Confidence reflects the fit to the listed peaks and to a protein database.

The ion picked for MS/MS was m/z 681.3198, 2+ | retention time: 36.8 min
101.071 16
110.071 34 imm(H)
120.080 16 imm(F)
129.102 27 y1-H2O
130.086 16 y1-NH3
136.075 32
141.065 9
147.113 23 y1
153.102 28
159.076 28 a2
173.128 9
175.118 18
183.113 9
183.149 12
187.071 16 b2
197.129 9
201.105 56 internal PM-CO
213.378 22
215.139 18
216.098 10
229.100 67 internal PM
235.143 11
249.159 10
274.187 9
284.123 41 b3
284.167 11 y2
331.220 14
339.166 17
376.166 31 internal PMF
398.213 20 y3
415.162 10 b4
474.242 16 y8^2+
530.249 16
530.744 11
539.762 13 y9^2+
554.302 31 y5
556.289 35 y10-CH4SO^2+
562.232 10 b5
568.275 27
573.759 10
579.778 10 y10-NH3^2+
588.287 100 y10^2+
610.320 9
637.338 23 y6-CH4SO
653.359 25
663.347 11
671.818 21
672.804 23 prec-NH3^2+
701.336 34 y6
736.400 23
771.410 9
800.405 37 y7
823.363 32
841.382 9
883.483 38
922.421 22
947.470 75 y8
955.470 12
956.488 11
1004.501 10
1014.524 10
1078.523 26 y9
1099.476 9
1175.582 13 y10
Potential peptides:
1. DAPMFVM[Oxidation]GVNHK (prob. 99%)
PTMs: oxidation on M7
Error: -1.3 ppm
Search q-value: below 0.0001
Protein match: Glyceraldehyde-3-phosphate dehydrogenase (gap, A0ABU7IWD2)

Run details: Organism(s): Maribacter sp. MAR_2009_72. Experimental condition: strain: MAR_2009_72 (DSM 29384); material: cells; medium: HaHa_100V with 0.3 g/L casamino acids; treatment: galactose; dose: 2 g/L; time: harvest at OD600 0.25. The protease used was trypsin. Acquisition details: instrument Q Exactive HF, fragmentation HCD.